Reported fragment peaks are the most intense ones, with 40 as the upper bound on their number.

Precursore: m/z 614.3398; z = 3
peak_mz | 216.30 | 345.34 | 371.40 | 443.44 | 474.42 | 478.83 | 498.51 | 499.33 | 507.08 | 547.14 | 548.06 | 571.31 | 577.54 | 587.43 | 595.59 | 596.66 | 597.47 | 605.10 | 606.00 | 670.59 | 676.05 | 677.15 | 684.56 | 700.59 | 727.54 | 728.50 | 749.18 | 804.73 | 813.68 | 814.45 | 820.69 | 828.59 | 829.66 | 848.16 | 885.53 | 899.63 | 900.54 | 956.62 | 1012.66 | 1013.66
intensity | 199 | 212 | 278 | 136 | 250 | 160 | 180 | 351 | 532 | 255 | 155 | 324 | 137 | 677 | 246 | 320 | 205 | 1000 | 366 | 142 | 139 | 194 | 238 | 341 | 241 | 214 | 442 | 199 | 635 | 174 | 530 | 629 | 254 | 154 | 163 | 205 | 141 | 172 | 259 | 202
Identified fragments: 345.34 -> y3 +PTK | 474.42 -> y4 +E | 587.43 -> y5 +I | 700.59 -> y6 +L | 828.59 -> y7 +Q | 956.62 -> y8 +Q | 478.83 -> y8++ | 813.68 -> y14++ | 216.30 -> b2 +SK | 885.53 -> b8 | 443.44 -> b8++ | 507.08 -> b9++ +Q | 571.31 -> b10++ +Q | 684.56 -> b12++ +LI | 749.18 -> b13++ +E | 848.16 -> b15++ +PT | 804.73 -> y14-H2O++ | 498.51 -> b9-H2O++ | 829.66 -> y7 iso1
Match: SKPTETQLQQLIEPTK
Estimated confidence: secure, 99%
Mods: none
Calculated mass: 1839.9942 Da
Bonds covered: 8 of 15
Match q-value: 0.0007

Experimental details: Species listed for the study: Bathymodiolus thermophilus and Bathymodiolus azoricus. Recorded for this sample: material: gill tissue. Digest: trypsin. Expect fragment mass errors of up to 0.5 m/z.